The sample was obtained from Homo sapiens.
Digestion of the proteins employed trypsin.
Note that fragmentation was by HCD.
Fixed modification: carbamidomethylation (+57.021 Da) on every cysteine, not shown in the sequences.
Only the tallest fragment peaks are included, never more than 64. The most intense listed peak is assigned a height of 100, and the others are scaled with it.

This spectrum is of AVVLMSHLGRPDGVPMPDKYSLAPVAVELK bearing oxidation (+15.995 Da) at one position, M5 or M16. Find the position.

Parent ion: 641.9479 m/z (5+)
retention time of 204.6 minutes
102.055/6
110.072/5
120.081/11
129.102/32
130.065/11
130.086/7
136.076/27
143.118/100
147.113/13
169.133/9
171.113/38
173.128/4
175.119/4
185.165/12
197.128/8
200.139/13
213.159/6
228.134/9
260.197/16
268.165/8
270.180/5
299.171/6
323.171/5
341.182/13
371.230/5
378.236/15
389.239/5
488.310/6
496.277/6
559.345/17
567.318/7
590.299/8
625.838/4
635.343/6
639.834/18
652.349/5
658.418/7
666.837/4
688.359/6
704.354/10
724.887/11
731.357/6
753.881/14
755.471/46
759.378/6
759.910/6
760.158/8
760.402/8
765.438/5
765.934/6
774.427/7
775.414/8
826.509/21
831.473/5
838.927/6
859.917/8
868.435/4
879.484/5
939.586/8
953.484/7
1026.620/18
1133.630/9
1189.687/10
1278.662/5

The modification lies on M5, hence AVVLM[Oxidation]SHLGRPDGVPMPDKYSLAPVAVELK. M5, not M16, is consistent with b14^2 at 724.887 and y16^2 at 879.484.

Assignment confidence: 98%
Labelled peaks: {"143.12": "a2", "755.47": "y7", "171.11": "b2", "129.10": "y1-H2O", "136.08": "imm. Y", "826.51": "y8", "1026.62": "y10", "559.35": "y5", "260.20": "y2", "378.24": "y7^2", "341.18": "internal PDK", "147.11": "y1", "185.17": "internal VL-CO", "724.89": "b14^2", "1189.69": "y11", "169.13": "internal VP-CO", "939.59": "y9", "197.13": "internal VP", "268.17": "internal APV", "658.42": "y6", "130.09": "y1-NH3", "488.31": "y4", "213.16": "internal VL", "496.28": "internal PVAVE", "765.93": "y14^2 isotope", "838.93": "b16^2", "102.06": "imm. E", "765.44": "y14^2", "270.18": "b3", "110.07": "imm. H", "879.48": "y16^2", "389.24": "y3", "371.23": "y3-H2O", "666.84": "b13-NH3^2"}